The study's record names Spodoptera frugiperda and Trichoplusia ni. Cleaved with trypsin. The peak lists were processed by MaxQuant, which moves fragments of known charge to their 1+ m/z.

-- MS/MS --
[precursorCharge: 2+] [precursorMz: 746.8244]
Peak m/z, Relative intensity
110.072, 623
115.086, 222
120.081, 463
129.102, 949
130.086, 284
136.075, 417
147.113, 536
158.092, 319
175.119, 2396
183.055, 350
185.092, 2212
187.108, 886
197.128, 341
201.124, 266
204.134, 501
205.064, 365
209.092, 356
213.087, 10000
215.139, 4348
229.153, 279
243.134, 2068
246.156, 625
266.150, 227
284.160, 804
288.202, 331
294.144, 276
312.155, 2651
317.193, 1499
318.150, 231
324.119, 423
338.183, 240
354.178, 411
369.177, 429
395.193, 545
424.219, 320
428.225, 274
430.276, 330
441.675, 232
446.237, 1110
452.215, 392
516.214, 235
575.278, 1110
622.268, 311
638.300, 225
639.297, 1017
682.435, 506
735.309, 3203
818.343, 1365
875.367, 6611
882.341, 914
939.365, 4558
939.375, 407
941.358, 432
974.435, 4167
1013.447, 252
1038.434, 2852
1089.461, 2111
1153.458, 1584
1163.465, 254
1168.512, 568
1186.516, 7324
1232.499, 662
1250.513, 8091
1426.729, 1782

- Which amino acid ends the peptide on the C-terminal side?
  Arginine, written R.

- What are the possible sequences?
  1. IEPDVGM(+15.99)C(+57.02)EEAAR: confident

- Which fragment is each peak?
  175.119  y(1)+ +R
246.156  y(2)+ +A
317.193  y(3)+ +A
446.237  y(4)+ +E
575.278  y(5)+ +E
735.309  y(6)+ +C(+57.02)
882.341  y(7)+ +M(+15.99)
441.675  y(7)++
939.365  y(8)+ +G
1038.434  y(9)+ +V
1153.458  y(10)+ +D
1250.513  y(11)+ +P
243.134  b(2)+ +IE
158.092  y(1)-NH3+
428.225  y(4)-H2O+
818.343  y(7)-CH4SO+
875.367  y(8)-CH4SO+
974.435  y(9)-CH4SO+
1089.461  y(10)-CH4SO+
1186.516  y(11)-CH4SO+
1232.499  y(11)-H2O+
215.139  a(2)+
312.155  internal-PDV
369.177  internal-PDVG
516.214  internal-PDVGM(+15.99)

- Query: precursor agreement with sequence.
  Since the calculated m/z is 746.8240, the error works out to +0.6 ppm.

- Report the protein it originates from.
  non-specific serine/threonine protein kinase (LOC126912677, A0A9R0F630, Spodoptera frugiperda), residues 104 to 116; number of other genes with the same peptide: 1.